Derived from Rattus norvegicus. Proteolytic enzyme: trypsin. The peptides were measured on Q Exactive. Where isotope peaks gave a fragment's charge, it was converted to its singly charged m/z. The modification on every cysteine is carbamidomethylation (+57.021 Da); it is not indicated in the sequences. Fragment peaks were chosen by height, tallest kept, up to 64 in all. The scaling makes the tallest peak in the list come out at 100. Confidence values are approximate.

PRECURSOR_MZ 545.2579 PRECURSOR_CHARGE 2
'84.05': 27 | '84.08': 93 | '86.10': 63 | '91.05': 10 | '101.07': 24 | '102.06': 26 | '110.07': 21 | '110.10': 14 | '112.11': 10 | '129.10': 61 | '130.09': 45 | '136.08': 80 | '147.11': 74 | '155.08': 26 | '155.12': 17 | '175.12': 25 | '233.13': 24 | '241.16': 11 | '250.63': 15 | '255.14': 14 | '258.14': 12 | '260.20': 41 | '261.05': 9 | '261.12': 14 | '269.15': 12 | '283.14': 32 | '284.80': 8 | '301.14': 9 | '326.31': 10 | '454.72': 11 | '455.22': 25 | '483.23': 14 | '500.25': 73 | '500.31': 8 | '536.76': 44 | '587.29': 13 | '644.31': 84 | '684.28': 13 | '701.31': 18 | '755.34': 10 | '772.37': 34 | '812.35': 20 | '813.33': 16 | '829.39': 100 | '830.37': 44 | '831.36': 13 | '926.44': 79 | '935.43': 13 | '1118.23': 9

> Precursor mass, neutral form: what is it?
The calculation (m/z − 1.00728) × 2 returns 1088.501 Da.

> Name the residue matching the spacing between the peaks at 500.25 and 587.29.
Gap of 87.04 observed, consistent with residue mass 87.03 for serine (S).

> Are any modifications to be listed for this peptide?
None.

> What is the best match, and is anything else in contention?
YPGQGSPGGNR 99%

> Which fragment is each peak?
y1 +R at 175.12, y5 at 500.25, y5(2+) at 250.63, y6 +S at 587.29, y7 +G at 644.31, y8 +Q at 772.37, y9 +G at 829.39, y10 +P at 926.44, b2 +YP at 261.12, y5-17 at 483.23, y8-17 at 755.34, y10-18(2+) at 454.72, y10-17(2+) at 455.22, a2 at 233.13, int. PG at 155.08, int. PGQ at 283.14, Q-17 immonium at 84.05, Q immonium at 101.07, Y immonium at 136.08

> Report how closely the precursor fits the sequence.
Theoretical m/z 545.2572; mass error +1.2 ppm.

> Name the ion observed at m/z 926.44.
That's y10 at m/z 926.44, in other words the last 10 residues (PGQGSPGGNR), charge 1+.